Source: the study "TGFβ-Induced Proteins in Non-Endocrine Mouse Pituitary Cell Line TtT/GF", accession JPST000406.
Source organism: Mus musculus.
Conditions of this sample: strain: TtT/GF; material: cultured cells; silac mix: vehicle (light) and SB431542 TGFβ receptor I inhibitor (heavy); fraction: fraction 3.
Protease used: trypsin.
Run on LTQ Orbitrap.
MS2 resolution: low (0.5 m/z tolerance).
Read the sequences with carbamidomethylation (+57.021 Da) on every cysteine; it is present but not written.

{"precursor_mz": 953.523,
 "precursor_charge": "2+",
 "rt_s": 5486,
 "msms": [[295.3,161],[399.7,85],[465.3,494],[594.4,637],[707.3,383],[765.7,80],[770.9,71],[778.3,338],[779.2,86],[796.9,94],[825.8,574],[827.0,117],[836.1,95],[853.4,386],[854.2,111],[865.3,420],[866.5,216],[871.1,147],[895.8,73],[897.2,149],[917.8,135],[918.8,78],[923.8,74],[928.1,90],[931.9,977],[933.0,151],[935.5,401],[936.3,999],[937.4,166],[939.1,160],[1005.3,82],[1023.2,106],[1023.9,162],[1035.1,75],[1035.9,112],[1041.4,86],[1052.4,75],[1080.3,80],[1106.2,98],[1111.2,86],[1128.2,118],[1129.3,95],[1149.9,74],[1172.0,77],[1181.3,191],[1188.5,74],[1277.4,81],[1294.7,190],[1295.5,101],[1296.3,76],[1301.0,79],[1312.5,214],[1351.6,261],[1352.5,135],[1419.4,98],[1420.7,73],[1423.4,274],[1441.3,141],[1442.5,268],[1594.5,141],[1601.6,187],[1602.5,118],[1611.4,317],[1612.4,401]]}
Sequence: TVLQIDNSVASALEGINR(+6)
Est. probability: 99%
Could also be: none
Molecular formula: C74[13C]6H138N24O29 | Calculated mass: 1905.0263 Da | Intensity explained: 44% | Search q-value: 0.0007 | From protein: Mitochondrial import receptor subunit TOM34 (Tomm34, Q9CYG7) | Neutral mass: 1905.031 Da
Peak labels: 936.3 -> y9+ | 594.4 -> y5+ | 465.3 -> y4+ | 865.3 -> y8+ | 853.4 -> y16++ or b8-H2O+ | 707.3 -> y6+ | 778.3 -> y7+ | 1351.6 -> y13+ | 866.5 -> y8+ 13C | 1312.5 -> b13+ | 1294.7 -> b13-H2O+ | 937.4 -> y9+ 13C | 295.3 -> y2+ | 871.1 -> b8+ | 1352.5 -> y13+ 13C | 1128.2 -> b11+ | 1129.3 -> b11+ 13C | 796.9 -> y15++ | 1041.4 -> b10+ | 779.2 -> y7+ 13C